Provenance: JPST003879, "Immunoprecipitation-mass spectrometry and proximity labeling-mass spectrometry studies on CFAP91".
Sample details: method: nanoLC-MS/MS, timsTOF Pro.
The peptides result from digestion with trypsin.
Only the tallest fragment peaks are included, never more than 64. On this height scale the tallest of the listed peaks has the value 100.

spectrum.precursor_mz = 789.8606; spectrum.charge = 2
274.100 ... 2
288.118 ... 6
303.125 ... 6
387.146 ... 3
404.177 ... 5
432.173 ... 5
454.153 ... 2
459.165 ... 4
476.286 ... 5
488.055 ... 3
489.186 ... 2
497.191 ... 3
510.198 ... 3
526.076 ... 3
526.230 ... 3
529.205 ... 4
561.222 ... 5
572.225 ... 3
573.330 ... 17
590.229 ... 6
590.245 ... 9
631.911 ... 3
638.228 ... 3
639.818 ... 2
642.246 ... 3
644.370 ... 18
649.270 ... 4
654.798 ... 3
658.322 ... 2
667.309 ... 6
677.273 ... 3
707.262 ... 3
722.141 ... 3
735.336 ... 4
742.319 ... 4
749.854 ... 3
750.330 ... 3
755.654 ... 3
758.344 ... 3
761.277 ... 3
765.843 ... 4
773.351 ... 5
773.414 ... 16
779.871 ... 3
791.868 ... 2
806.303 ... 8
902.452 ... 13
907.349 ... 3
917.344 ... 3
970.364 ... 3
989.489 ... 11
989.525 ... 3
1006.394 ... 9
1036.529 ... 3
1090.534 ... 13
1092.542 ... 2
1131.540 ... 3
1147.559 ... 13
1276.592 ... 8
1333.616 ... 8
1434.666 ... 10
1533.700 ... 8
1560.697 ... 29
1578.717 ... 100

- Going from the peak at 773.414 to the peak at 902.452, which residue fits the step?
  Gap: 129.038 | Match: glutamate (E) | Residue mass: 129.043

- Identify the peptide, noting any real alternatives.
  [+57.0215]-STGEGTSEEAPLSTR
ID confidence: 0.85
Other possibilities: something else, probability 0.15

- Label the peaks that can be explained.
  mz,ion
476.286,y4
573.330,y5 +P
644.370,y6 +A
773.414,y7 +E
902.452,y8 +E
989.489,y9 +S
1090.534,y10 +T
1147.559,y11 +G
1276.592,y12 +E
1333.616,y13 +G
667.309,y13^2
1434.666,y14 +T
303.125,b3 +[+57.0215]-STG
432.173,b4 +E
489.186,b5 +G
590.245,b6 +T
677.273,b7 +S
806.303,b8 +E
1006.394,b10 +EA
658.322,y13-18^2
572.225,b6-18
917.344,b9-18
404.177,a4
1578.717,precursor
288.118,int TGE

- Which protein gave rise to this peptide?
  Immunity related GTPase cinema (Irgc, D3Z720), residues 426 to 440.

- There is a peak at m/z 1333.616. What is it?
  Assignment for m/z 1333.616: y13, i.e. the last 13 residues (GEGTSEEAPLSTR), charge 1+.

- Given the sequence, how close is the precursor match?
  The m/z calculates to 789.8657, so the error is -6.5 ppm.

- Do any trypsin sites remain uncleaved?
  No site was missed.